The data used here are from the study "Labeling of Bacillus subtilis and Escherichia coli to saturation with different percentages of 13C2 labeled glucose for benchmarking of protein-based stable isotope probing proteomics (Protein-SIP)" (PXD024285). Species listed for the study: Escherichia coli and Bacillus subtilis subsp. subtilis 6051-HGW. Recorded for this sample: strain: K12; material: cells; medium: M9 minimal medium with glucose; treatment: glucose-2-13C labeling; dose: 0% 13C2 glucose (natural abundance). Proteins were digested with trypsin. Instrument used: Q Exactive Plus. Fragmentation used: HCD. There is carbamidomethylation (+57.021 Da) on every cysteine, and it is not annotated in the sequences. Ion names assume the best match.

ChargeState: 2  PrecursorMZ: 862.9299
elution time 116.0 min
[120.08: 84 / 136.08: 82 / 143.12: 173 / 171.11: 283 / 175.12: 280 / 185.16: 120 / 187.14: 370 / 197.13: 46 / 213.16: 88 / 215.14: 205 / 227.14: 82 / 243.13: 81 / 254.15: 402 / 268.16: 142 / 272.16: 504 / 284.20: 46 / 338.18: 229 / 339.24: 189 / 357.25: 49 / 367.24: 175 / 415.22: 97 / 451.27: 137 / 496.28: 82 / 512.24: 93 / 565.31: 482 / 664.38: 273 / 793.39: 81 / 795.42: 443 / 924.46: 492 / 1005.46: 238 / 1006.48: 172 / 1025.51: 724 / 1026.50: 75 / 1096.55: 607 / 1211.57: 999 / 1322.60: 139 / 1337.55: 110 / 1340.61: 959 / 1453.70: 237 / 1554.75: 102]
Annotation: 175.12 = y1, 338.18 = y2, 451.27 = y3, 565.31 = y4, 664.38 = y5, 795.42 = y6, 924.46 = y7, 1025.51 = y8, 1096.55 = y9, 1211.57 = y10, 1340.61 = y11, 1453.70 = y12, 1554.75 = y13, 171.11 = b2, 272.16 = b3, 1322.60 = y11-18, 254.15 = b3-18, 367.24 = b4-18, 496.28 = b5-18, 143.12 = a2, 187.14 = int(TL-28), 197.13 = int(TL-18), 215.14 = int(TL), 243.13 = int(LE), 415.22 = int(ATLE), 136.08 = Y immonium
Potential peptides:
1. VATLEDATEMVNLYR	firm
Share of listed intensity explained: 85%
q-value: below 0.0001
Protein: 2-oxoglutarate dehydrogenase E1 component (sucA, P0AFG5)
Residues: 496-510
Taxon: Escherichia coli
Order not fixed by the main ion series: V1-A2